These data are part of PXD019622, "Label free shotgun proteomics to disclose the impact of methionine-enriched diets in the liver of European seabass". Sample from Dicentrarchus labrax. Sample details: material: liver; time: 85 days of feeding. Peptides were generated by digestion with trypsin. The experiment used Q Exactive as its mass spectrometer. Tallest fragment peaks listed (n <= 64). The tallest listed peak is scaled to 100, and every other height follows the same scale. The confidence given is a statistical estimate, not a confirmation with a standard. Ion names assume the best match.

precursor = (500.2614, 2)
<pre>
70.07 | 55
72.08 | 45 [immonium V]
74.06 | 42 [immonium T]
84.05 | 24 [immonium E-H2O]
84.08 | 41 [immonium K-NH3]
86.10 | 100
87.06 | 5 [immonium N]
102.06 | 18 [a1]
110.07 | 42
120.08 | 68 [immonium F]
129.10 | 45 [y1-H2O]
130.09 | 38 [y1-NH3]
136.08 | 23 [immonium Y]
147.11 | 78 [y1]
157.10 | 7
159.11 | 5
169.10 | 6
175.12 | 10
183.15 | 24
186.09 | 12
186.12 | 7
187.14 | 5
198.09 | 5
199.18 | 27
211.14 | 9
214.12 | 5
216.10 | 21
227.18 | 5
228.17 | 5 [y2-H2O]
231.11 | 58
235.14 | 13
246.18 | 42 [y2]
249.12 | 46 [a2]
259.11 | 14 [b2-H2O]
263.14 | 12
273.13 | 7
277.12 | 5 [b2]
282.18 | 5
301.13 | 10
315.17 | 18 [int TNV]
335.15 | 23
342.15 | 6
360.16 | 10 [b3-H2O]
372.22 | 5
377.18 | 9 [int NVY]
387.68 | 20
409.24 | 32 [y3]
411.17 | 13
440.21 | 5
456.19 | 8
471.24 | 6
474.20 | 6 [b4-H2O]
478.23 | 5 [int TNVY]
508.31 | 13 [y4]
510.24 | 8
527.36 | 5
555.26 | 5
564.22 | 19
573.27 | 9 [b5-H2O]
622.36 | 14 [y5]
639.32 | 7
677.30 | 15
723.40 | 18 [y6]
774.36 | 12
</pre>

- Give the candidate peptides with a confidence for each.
  EFTNVYVK
Confidence: almost certain
Alternatives: none